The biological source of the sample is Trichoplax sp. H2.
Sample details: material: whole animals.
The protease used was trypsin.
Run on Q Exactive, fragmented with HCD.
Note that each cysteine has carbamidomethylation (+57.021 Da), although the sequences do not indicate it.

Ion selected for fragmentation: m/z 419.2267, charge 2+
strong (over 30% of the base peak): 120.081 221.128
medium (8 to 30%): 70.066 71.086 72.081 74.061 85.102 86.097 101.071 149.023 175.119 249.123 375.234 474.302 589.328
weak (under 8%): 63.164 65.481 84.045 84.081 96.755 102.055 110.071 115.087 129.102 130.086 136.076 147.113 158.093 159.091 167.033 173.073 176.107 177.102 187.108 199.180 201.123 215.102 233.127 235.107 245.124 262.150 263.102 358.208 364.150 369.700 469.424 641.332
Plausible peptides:
  TFDVLSR [99%]
Elemental formula: C37H60N10O12; Theoretical neutral mass: 836.4392 Da; Explained intensity: 67%; Cleavages seen: 5 of 6; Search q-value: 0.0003; Protein: Triosephosphate isomerase (TRIADDRAFT_38509, B3SCI7); Residues: 139-145; Neutral mass: 836.439 Da; Order taken from the database: T1-F2
Annotation: {"72.081": "V immonium", "74.061": "a1", "86.097": "L/I immonium", "120.081": "F immonium", "158.093": "y1-NH3", "175.119": "y1", "187.108": "internal DV-CO", "201.123": "internal LS", "215.102": "internal DV", "221.128": "a2", "235.107": "internal FD-CO", "245.124": "y2-NH3", "249.123": "b2", "262.150": "y2", "263.102": "internal FD", "358.208": "y3-NH3", "364.150": "b3", "375.234": "y3", "474.302": "y4", "589.328": "y5"}